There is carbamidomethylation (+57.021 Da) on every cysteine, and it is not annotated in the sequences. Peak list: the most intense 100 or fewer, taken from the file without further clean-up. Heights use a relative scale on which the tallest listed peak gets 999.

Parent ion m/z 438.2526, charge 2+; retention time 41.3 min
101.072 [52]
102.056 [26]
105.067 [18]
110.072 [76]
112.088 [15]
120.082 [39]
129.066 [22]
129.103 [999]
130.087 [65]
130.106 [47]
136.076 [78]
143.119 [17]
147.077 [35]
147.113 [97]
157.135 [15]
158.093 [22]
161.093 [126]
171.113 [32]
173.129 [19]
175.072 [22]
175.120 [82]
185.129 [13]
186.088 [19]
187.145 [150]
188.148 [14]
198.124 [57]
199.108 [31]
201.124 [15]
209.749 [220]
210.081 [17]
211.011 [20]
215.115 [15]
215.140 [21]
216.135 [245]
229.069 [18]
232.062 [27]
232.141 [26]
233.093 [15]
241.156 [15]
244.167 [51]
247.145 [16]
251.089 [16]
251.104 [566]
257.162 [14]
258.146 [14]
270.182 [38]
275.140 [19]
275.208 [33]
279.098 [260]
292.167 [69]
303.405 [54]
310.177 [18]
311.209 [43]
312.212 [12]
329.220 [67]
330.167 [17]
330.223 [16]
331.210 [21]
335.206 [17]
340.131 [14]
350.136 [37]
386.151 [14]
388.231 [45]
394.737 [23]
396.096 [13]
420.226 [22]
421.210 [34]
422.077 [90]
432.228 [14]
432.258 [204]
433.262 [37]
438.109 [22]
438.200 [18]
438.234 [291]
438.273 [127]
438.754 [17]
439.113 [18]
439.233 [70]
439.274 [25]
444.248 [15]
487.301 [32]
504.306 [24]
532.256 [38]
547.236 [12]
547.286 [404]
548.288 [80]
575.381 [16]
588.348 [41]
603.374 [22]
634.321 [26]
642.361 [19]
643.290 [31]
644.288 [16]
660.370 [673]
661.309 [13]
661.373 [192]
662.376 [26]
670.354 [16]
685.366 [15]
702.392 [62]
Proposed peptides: {"SKIDTVGR": "99%"}
Modifications: none
Precursor mass error: +3.9 ppm
Bonds covered: 7 of 7
Observed mass: 874.491 Da
Order not shown by the fragments: none
Fragment matches: 112.09 [immonium R-NH3], 158.09 [y1-NH3], 175.12 [y1], 198.12 [b2-H2O], 199.11 [b2-NH3], 215.12 [y2-NH3], 216.14 [b2], 232.14 [y2], 258.15 [int. TVG], 311.21 [b3-H2O], 312.21 [b3-H2O 13C], 329.22 [b3], 330.17 [int. IDT], 330.22 [b3 13C], 331.21 [y3], 394.74 [y7²⁺], 432.26 [y4], 433.26 [y4 13C], 444.25 [b4], 547.29 [y5], 548.29 [y5 13C], 642.36 [y6-H2O], 660.37 [y6], 661.37 [y6 13C], 662.38 [y6 13C2]
Probable second peptide in the scan: SSNTVNVR (2+, m/z 438.73): 175.07 [b2], 388.23 [y3], 487.30 [y4], 588.35 [y5], 702.39 [y6]

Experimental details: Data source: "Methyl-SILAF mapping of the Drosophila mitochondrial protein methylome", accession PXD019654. Organism: Drosophila melanogaster. Digestion protease: trypsin. Tandem mass spectra were obtained by HCD.